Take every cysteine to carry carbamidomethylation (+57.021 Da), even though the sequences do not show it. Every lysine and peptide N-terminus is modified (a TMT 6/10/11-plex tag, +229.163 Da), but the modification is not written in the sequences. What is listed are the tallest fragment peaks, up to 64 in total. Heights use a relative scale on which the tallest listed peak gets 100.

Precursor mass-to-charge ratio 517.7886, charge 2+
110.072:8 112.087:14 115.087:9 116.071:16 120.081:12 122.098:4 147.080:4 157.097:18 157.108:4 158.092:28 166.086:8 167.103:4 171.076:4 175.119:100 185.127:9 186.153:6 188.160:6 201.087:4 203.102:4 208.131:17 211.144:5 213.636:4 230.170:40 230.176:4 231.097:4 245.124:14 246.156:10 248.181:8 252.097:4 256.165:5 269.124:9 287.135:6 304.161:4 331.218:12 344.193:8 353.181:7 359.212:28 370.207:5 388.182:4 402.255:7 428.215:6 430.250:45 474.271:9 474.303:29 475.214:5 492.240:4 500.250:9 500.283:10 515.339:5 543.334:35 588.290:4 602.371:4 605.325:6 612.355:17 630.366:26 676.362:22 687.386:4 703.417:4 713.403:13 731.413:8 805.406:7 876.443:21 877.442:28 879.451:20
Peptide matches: {"EALSTER": "99%"}
Modified residues: only the fixed ones | Molecular formula: C40[13C]4H76N11[15N]O16 | Precursor error: +1.9 ppm | Explained intensity: 57% | Cleavages seen: 6 of 6 | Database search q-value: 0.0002
Interpreted peaks: 112.087 imm(R-NH3), 157.108 y(1)-H2O+, 158.092 y(1)-NH3+, 175.119 y(1)+, 185.127 internal AL, 203.102 internal TE-CO, 230.170 intact tag, 231.097 internal TE, 287.135 y(2)-NH3+, 304.161 y(2)+, 331.218 a(1)+, 359.212 b(1)+, 388.182 y(3)-NH3+, 402.255 a(2)+, 430.250 b(2)+, 475.214 y(4)-NH3+, 492.240 y(4)+, 515.339 a(3)+, 543.334 b(3)+, 602.371 a(4)+, 605.325 y(5)+, 612.355 b(4)-H2O+, 630.366 b(4)+, 676.362 y(6)+, 703.417 a(5)+, 713.403 b(5)-H2O+, 731.413 b(5)+

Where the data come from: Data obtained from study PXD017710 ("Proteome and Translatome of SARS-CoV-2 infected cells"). Sampled organism(s): Homo sapiens. Enzyme used for proteolysis: trypsin. MS/MS on Q Exactive HF, fragmentation by HCD.